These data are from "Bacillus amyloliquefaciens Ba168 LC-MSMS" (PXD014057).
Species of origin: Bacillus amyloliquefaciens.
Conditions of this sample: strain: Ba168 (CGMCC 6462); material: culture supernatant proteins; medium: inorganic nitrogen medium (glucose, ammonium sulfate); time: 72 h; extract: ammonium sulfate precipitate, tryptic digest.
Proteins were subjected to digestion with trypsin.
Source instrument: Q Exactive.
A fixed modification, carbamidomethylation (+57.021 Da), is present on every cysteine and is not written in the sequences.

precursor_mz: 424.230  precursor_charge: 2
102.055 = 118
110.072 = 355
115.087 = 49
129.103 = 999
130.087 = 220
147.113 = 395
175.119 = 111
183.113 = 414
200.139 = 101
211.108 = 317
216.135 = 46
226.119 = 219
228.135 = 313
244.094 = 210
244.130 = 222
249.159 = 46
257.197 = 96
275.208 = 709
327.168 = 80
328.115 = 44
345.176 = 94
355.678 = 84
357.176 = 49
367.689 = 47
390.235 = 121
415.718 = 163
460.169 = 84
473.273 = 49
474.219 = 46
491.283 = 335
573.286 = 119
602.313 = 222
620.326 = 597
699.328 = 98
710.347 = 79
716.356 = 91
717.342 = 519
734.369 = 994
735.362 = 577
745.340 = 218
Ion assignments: E immonium (102.055); y1-H2O (129.103); y1-NH3 (130.087); y1 (147.113); a2 (200.139); b2-NH3 (211.108); int(DK-CO) (216.135); b2 (228.135); int(NE) (244.094); int(DK) (244.130); y2-H2O (257.197); y2 (275.208); int(TDK-H2O) (327.168); int(TDK) (345.176); b3 (357.176); y6^2 (367.689); y3 (390.235); parent-NH3^2 (415.718); int(NETD) (460.169); y4-H2O (473.273); int(ETDK) (474.219); y4 (491.283); y5-H2O (602.313); y5 (620.326); y6-H2O (716.356); y6-NH3 (717.342); y6 (734.369)
Sequence: LNETDKK
Assignment confidence: 99%
PTMs: none | Calculated monoisotopic mass: 846.4447 Da | Matched intensity: 75% | Cleavages seen: 6 of 6 | Observed mass: 846.445 Da | Residues the ladder does not order: none